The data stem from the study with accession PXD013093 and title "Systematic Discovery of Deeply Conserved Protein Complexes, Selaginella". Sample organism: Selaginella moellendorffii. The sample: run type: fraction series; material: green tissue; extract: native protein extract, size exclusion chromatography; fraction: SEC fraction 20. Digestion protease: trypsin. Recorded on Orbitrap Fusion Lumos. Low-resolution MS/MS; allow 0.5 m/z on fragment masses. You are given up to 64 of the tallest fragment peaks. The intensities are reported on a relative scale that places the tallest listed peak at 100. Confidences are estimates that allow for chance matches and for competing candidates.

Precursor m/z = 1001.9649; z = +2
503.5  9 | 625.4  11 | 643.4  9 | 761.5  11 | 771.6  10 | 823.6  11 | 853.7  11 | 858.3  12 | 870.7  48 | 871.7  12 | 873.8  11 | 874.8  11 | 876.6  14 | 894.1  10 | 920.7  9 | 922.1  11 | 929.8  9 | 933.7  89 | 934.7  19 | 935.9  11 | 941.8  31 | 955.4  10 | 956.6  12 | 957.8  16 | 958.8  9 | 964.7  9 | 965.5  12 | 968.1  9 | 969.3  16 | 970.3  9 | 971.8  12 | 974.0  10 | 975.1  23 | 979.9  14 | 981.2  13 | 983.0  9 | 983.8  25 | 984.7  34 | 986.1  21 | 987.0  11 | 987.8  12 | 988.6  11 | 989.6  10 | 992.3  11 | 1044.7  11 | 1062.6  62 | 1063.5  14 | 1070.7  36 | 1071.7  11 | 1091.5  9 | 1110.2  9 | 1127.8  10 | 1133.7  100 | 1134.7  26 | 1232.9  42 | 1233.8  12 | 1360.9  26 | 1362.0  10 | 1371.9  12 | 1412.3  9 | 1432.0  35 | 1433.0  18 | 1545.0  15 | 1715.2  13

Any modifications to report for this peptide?
None to report.

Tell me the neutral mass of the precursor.
2001.915 Da, i.e. (m/z − 1.00728) × 2.

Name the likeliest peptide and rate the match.
SEEIIAQVAEGDEEDVNR
Match confidence: 99%

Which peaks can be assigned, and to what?
503.5 = y4+, 761.5 = y6+, 876.6 = y7+, 933.7 = y8+, 1062.6 = y9+, 1133.7 = y10+, 1232.9 = y11+, 1360.9 = y12+, 1432.0 = y13+, 1545.0 = y14+, 643.4 = b6+, 771.6 = b7+, 870.7 = b8+, 941.8 = b9+, 1070.7 = b10+, 1127.8 = b11+, 1371.9 = b13+, 1715.2 = b16+, 1044.7 = y9-H2O+, 853.7 = b8-NH3+, 871.7 = b8+ isotope, 934.7 = y8+ isotope, 1063.5 = y9+ isotope, 1071.7 = b10+ isotope, 1134.7 = y10+ isotope, 1233.8 = y11+ isotope, 1362.0 = y12+ isotope, 1433.0 = y13+ isotope

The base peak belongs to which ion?
m/z 1133.7 is y10+: the last 10 residues (AEGDEEDVNR), charge 1+.